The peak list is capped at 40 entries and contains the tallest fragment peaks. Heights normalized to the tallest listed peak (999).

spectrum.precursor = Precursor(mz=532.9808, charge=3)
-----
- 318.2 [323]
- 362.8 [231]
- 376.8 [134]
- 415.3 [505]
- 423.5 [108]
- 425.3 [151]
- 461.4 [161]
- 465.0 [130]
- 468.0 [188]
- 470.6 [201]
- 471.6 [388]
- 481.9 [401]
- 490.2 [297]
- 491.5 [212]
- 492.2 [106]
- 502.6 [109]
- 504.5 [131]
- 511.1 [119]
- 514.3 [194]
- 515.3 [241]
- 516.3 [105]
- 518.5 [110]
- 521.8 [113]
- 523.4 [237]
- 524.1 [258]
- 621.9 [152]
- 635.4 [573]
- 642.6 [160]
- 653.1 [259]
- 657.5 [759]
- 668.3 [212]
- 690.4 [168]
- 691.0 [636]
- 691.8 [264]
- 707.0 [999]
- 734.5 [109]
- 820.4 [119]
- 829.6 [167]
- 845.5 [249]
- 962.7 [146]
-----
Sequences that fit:
  ALVAQRLPLPAYER: 0.90
Mods: none; Theoretical neutral mass: 1595.9148 Da; Precursor mass error: +3.6 ppm; Bond coverage: 6 of 13; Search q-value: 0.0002; Taxon: Acidithiobacillus caldus; Measured neutral mass: 1595.921 Da; Residues whose order the peaks leave open: A1-L2, Q5-L7, P10-R14
Assigned peaks:
-----
- 318.2 [323] = y5++
- 362.8 [231] = ?
- 376.8 [134] = b7++
- 415.3 [505] = y10+++
- 423.5 [108] = y7++
- 425.3 [151] = b8++
- 461.4 [161] = ?
- 465.0 [130] = ?
- 468.0 [188] = ?
- 470.6 [201] = ?
- 471.6 [388] = y12+++
- 481.9 [401] = b9++
- 490.2 [297] = ?
- 491.5 [212] = ?
- 492.2 [106] = ?
- 502.6 [109] = ?
- 504.5 [131] = ?
- 511.1 [119] = ?
- 514.3 [194] = ?
- 515.3 [241] = ?
- 516.3 [105] = ?
- 518.5 [110] = ?
- 521.8 [113] = ?
- 523.4 [237] = ?
- 524.1 [258] = ?
- 621.9 [152] = y10++
- 635.4 [573] = y5+
- 642.6 [160] = ?
- 653.1 [259] = ?
- 657.5 [759] = y11++
- 668.3 [212] = ?
- 690.4 [168] = ?
- 691.0 [636] = ?
- 691.8 [264] = ?
- 707.0 [999] = y12++
- 734.5 [109] = ?
- 820.4 [119] = ?
- 829.6 [167] = ?
- 845.5 [249] = y7+
- 962.7 [146] = b9+
-----

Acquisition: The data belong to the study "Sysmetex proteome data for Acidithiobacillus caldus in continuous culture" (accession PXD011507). Sampled organism(s): Acidithiobacillus caldus. Cleaved with trypsin. The peptide ions were fragmented by CID; the mass spectrometer was LTQ Orbitrap Elite. The fragment scans are low resolution (about ±0.5 m/z).